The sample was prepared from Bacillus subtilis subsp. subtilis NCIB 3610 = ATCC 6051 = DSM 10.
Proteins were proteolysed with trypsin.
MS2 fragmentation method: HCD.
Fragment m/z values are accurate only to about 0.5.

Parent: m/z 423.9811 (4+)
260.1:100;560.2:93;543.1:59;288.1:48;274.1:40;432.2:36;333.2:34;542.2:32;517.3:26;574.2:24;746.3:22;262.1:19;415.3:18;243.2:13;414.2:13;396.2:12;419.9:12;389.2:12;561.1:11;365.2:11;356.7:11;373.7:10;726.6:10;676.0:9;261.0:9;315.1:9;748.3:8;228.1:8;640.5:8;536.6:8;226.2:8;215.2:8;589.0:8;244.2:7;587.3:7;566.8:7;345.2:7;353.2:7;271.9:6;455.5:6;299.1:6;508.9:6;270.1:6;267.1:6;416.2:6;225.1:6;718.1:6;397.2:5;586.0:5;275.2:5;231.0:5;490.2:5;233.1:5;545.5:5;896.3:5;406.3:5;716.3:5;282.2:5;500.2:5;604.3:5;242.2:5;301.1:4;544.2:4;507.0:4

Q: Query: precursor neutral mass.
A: Applying (m/z − 1.00728) × 4 yields 1691.895 Da.

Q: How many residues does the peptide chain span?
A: 14 amino acid residues.

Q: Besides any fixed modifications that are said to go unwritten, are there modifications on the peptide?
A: No, none to report.

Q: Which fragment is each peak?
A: 389.2 = y3, 604.3 = y5, 896.3 = y7, 566.8 = y9 2+, 640.5 = y10 2+, 676.0 = y11 2+, 726.6 = y12 2+, 242.2 = b2, 414.2 = b4, 500.2 = y4-NH3, 587.3 = y5-NH3, 225.1 = b2-NH3, 396.2 = b4-H2O, 315.1 = a3, 517.3 = y4 or y8 2+

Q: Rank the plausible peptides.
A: KLTAFVHEYSQNKK
Probability: 99%

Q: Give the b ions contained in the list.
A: b2 and b4.

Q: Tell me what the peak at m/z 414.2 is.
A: The peak at m/z 414.2 is assigned to b4, which represents the first 4 residues (KLTA), charge 1+.